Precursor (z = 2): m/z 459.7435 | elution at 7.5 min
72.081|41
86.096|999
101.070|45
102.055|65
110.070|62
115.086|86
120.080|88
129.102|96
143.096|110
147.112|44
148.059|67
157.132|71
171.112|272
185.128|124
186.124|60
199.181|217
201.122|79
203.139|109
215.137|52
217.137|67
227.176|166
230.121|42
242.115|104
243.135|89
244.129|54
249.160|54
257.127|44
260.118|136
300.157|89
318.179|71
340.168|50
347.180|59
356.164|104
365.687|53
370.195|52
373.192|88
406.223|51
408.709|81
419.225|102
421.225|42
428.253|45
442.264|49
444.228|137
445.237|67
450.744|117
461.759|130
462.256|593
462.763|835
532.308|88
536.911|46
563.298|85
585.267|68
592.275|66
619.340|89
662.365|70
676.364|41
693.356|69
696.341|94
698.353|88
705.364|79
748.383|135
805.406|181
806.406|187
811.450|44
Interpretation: LGESLTGGGK (high)
Modifications: none; Monoisotopic mass: 917.4818 Da; Backbone bonds with an ion: 7 of 9; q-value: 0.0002; Protein: Chaperone protein DnaJ (dnaJ, G4T2C6); Residues: 353-362; Species: Methylotuvimicrobium alcaliphilum
Peak assignments:
m/z 86.096: immonium L/I
m/z 102.055: immonium E
m/z 129.102: y1-H2O
m/z 147.112: y1
m/z 171.112: b2
m/z 186.124: y2-H2O
m/z 244.129: y3-NH3
m/z 300.157: b3
m/z 318.179: y4
m/z 365.687: y8-H2O^2+
m/z 419.225: y5
m/z 450.744: p-H2O^2+
m/z 532.308: y6
m/z 619.340: y7
m/z 748.383: y8
m/z 805.406: y9
m/z 806.406: y9 iso1

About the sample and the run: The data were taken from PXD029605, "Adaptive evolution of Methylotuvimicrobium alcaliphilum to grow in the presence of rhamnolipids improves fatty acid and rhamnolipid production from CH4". Origin (species): Methylotuvimicrobium alcaliphilum 20Z. The study asks how a Methylotuvimicrobium alcaliphilum strain adapted by laboratory evolution to tolerate rhamnolipids differs from its parent when grown on methane without rhamnolipids. The wild-type and adapted (DASS) strains were grown in triplicate in Pi medium under methane–air, and cells were harvested at 24 and 48 h for whole-proteome analysis. Proteomic results were combined with metabolite and fatty acid measurements. Sample conditions: material: cells; medium: Pi medium with methane. The protein sample was treated with trypsin for digestion. Tandem mass spectra were obtained on 6550 iFunnel Q-TOF LC/MS.